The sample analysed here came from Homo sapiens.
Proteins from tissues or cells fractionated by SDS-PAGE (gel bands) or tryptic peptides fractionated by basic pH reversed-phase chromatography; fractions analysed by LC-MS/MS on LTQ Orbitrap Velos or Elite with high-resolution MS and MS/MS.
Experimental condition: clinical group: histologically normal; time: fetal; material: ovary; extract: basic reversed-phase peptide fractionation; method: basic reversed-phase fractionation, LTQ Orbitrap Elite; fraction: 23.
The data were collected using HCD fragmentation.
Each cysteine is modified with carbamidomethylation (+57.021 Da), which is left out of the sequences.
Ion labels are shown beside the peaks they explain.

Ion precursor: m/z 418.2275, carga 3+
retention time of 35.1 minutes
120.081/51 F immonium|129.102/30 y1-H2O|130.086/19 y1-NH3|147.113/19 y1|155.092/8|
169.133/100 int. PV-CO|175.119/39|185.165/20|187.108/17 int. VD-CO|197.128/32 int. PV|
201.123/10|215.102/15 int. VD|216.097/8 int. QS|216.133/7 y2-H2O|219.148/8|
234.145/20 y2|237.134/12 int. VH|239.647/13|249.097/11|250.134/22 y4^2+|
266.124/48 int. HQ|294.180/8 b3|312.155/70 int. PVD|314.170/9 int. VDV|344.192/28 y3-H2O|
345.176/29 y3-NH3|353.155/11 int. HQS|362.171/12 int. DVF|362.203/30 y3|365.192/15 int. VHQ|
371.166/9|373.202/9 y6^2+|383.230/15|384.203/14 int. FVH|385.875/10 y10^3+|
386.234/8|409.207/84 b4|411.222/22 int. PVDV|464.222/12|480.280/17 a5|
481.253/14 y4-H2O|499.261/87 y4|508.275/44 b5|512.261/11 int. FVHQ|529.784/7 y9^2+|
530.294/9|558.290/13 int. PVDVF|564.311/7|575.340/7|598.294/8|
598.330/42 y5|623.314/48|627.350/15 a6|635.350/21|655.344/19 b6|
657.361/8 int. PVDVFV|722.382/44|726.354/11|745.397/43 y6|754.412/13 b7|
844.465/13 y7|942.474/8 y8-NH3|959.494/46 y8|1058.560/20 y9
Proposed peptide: PPVDVFVHQSK
Conf.: high
Theoretical neutral mass: 1251.6612 Da
Error: -0.4 ppm
Cleavages seen: 10 of 10
Source protein: Protein lin-28 homolog A (LIN28A, Q9H9Z2)
Position in protein: 68-78
Protein's organism: Homo sapiens
Residues whose order the peaks leave open: none